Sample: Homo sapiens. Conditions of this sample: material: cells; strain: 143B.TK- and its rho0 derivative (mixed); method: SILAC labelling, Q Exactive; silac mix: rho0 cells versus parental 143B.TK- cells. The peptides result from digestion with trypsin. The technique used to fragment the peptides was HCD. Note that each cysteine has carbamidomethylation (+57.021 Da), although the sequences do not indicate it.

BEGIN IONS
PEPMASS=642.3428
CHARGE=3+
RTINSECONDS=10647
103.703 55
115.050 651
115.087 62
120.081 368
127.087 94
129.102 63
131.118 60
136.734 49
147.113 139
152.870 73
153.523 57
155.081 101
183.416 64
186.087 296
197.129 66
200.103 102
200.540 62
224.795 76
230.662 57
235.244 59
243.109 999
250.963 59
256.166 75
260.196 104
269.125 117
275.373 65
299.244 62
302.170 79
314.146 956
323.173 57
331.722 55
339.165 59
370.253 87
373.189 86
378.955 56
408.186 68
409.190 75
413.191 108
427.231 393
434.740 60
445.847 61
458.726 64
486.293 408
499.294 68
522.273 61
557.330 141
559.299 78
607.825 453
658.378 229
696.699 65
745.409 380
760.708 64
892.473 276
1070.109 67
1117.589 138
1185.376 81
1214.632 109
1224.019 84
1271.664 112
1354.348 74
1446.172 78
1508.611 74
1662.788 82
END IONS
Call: (carb)-AAGALLNGPPQFSTAPEIK - 99%
Formula: C86H137N23O27
Monoisotopic mass: 1924.0054 Da
Explained intensity: 73%
Protein match: CCR4-NOT transcription complex subunit 3 (CNOT3, O75175)
Position in protein: 517-535
Species: Homo sapiens
Measured neutral mass: 1924.007 Da
Annotated peaks: b3 243.11 | b4 314.15 | b1 115.05 | y11 2+ 607.83 | y4 486.29 | b5 427.23 | y7 745.41 | immonium F 120.08 | b2 186.09 | y8 892.47 | y6 658.38 | y5 557.33 | y1 147.11 | y10 1117.59 | int NGP 269.13 | y12 1271.66 | y11 1214.63 | y2 260.20 | int AGA 200.10 | int GP 155.08 | int GP-CO 127.09 | int PQF 373.19 | y10 2+ 559.30 | y1-H2O 129.10 | int PPQ 323.17